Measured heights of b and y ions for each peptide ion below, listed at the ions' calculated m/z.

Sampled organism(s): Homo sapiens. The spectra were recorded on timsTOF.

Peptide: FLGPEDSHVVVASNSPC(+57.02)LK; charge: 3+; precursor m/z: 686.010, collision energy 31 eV
    261.160;353 <b2>
    420.228;635 <y3>
    442.201;455 <b8++>
    517.280;521 <y4>
    537.784;485 <y10++>
    541.269;646 <b10++>
    587.318;413 <y11++>
    590.803;359 <b11++>
    604.312;527 <y5>
    626.322;880 <b12++>
    699.364;646 <y13++>
    718.355;389 <y6>
    756.877;533 <y14++>
    805.387;281 <y7>
    821.399;377 <y15++>
    869.925;796 <y16++>
    876.424;395 <y8>
    883.394;395 <b8>
    898.436;1000 <y17++>
    898.917;383 <b17++>
    954.978;730 <y18++>
    955.459;767 <b18++>
    975.493;287 <y9>
    982.463;204 <b9>
    1074.561;389 <y10>
    1173.630;311 <y11>
    1180.600;347 <b11>
    1310.688;353 <y12>

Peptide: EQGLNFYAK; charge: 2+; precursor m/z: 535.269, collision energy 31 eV
    218.150;842 <y2>
    315.130;460 <b3>
    381.213;1000 <y3>
    428.214;712 <b4>
    528.282;647 <y4>
    542.257;345 <b5>
    642.325;698 <y5>
    689.325;388 <b6>
    755.409;281 <y6>
    812.430;475 <y7>
    940.489;561 <y8>

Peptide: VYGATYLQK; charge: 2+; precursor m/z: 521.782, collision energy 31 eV
    263.139;801 <b2>
    275.171;313 <y2>
    388.255;373 <y3>
    391.198;323 <b4>
    652.366;289 <y5>
    723.404;244 <y6>
    768.393;1000 <b7>
    780.425;413 <y7>
    943.488;696 <y8>

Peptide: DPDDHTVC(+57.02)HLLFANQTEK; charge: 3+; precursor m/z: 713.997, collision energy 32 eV
    328.114;219 <b3>
    377.203;308 <y3>
    419.209;316 <y7++>
    443.141;312 <b4>
    539.206;1000 <b9++>
    580.200;236 <b5>
    595.748;726 <b10++>
    600.822;173 <y10++>
    652.290;329 <b11++>
    690.342;367 <y6>
    725.825;367 <b12++>
    780.316;148 <b7>
    780.896;451 <y13++>
    837.410;329 <y7>
    906.939;502 <y15++>
    940.346;139 <b8>
    950.494;211 <y8>
    964.452;186 <y16++>
    1063.578;342 <y9>
    1077.405;211 <b9>

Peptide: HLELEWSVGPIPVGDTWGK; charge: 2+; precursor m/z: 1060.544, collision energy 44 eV
    251.150;442 <b2>
    380.193;758 <b3>
    493.277;491 <b4>
    622.320;1000 <b5>
    663.310;467 <y6>
    808.399;339 <b6>
    859.431;606 <y8>
    895.431;382 <b7>
    994.499;309 <b8>
    1051.521;182 <b9>
    1069.568;255 <y10>
    1126.589;824 <y11>
    1225.658;303 <y12>
    1261.658;418 <b11>
    1312.690;418 <y13>
    1457.779;176 <b13>
    1498.769;303 <y14>
    1627.812;188 <y15>
    1629.827;188 <b15>

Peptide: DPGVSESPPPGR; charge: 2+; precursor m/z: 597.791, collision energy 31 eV
    213.087;540 <b2>
    270.108;856 <b3>
    329.193;356 <y3>
    369.177;512 <b4>
    426.246;345 <y4>
    456.209;396 <b5>
    523.299;419 <y5>
    585.251;724 <b6>
    610.331;1000 <y6>
    672.284;948 <b7>
    739.373;615 <y7>
    769.336;167 <b8>
    826.405;615 <y8>
    866.389;213 <b9>
    925.474;155 <y9>
    963.442;161 <b10>
    982.495;178 <y10>